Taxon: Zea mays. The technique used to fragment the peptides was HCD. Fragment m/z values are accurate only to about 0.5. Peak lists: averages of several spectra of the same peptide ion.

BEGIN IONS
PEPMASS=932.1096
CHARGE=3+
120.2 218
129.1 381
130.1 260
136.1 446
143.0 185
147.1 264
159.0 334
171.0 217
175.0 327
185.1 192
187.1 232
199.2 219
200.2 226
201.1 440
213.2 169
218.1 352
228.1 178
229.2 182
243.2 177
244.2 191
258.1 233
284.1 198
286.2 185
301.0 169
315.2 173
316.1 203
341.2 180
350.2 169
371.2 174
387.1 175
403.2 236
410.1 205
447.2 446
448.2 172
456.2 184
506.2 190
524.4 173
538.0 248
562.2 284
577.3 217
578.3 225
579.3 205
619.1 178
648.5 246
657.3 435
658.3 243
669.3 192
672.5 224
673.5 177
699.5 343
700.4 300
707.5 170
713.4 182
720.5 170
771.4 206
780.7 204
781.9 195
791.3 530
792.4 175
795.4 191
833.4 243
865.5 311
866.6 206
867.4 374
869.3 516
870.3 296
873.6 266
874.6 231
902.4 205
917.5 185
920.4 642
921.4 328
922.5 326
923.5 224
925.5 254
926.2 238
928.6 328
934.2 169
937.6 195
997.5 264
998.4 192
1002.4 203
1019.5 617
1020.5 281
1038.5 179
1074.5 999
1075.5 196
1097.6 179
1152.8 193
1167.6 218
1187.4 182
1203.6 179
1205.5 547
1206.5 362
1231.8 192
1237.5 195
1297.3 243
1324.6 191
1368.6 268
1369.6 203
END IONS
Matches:
#1 SIN[Deamidated]WRPDKPSMLYWVETQDGGDAK	high
Fragment ions: y1-H2O+ 129.1, immonium Y 136.1, y1+ 147.1, immonium W 159.0, b2+ 201.1, y2+ 218.1, b3+ 316.1, y5+ 447.2, y5+ 13C 448.2, y6+ 562.2, b11++ 657.3, y8+ 791.3, y8+ 13C 792.4, b13++ 795.4, y22+++ 865.5, y9-H2O+ 902.4, y9+ 920.4, y9+ 13C 921.4, precursor-H2O+++ 926.2, y10-NH3+ or b16++ 1002.4, y10+ 1019.5, y11+ 1205.5, y11+ 13C 1206.5, b23++ 1324.6, y12+ 1368.6, y12+ 13C 1369.6